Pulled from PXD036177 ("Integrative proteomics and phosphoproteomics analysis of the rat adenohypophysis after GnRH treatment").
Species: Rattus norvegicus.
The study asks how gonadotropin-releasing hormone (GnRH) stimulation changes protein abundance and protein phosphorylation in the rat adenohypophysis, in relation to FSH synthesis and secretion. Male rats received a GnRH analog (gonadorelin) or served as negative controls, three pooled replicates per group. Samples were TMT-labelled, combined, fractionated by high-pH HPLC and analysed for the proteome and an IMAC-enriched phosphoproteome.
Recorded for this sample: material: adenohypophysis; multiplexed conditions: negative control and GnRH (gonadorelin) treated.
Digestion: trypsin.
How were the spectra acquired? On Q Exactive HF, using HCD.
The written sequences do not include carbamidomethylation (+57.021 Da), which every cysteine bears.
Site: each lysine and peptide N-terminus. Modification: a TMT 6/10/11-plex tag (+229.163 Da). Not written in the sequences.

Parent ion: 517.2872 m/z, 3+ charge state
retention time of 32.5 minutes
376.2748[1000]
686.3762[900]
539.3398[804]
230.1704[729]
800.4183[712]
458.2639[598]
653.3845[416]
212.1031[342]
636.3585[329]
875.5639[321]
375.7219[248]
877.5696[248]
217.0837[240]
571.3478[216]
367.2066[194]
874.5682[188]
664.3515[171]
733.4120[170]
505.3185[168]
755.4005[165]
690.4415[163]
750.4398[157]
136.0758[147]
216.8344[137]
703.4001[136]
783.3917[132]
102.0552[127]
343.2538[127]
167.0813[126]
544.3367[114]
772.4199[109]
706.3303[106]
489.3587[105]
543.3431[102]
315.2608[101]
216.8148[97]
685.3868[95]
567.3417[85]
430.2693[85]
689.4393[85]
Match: PMIDNPNYK
Conf.: secure, 99%
Modified residues: only the fixed ones
Mass error: +1.4 ppm
Explained intensity: 69%
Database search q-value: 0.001
Protein: Calnexin (Canx, P35565)
Organism: Rattus norvegicus
Measured neutral mass: 1548.840 Da
Residues whose order the peaks leave open: P1-M2
Interpreted peaks:
376.2748 y1
539.3398 y2
653.3845 y3
750.4398 y4
375.7219 y4++
458.2639 b2
571.3478 b3
686.3762 b4
800.4183 b5
636.3585 y3-NH3
733.4120 y4-NH3
367.2066 y4-NH3++
783.3917 b5-NH3
430.2693 a2
772.4199 a5
212.1031 NP internal
136.0758 imm(Y)
230.1704 cleaved tag